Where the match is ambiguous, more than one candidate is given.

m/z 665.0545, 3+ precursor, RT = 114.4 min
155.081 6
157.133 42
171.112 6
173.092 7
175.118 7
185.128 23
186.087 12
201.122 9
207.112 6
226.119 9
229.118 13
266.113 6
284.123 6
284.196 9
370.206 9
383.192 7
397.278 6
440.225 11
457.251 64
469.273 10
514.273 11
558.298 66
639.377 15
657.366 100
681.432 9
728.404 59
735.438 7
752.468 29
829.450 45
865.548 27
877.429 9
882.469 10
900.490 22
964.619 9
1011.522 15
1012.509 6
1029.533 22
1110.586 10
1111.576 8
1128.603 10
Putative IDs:
- AIGQVGLIIVEATAVTPQGR [0.99]
Molecular formula: C88H153N25O27 | Calculated mass: 1992.1368 Da | Precursor error: +2.5 ppm | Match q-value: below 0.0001 | Protein match: NADPH dehydrogenase (namA, A0ABM5LYM7) | Location: 49-68
Assignments: {"y1 +R": 175.118, "y4 +PQG": 457.251, "y5 +T": 558.298, "y6 +V": 657.366, "y7 +A": 728.404, "y8 +T": 829.450, "y9 +A": 900.490, "y10 +E": 1029.533, "y11 +V": 1128.603, "b2 +AI": 185.128, "b4 +GQ": 370.206, "b5 +V": 469.273, "b7 +GL": 639.377, "b8 +I": 752.468, "b9 +I": 865.548, "b10 +V": 964.619, "y4-NH3": 440.225, "y9-H2O": 882.469, "y10-H2O": 1011.522, "y10-NH3": 1012.509, "y11-H2O": 1110.586, "y11-NH3": 1111.576, "b8-NH3": 735.438, "a2": 157.133, "internal AT-H2O": 155.081, "internal IG": 171.112, "internal AT": 173.092, "internal GQ": 186.087, "internal VT": 201.122, "internal PQ": 226.119, "internal VE": 229.118, "internal GLI": 284.196, "internal GLII": 397.278}

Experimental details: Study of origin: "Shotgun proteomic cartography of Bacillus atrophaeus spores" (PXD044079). The analysed material came from Bacillus atrophaeus ATCC 9372. Experimental condition: strain: ATCC 9372; material: spores; extract: SDS-PAGE single band, trypsin digest. Digested with trypsin. Instrument of acquisition: Q Exactive HF.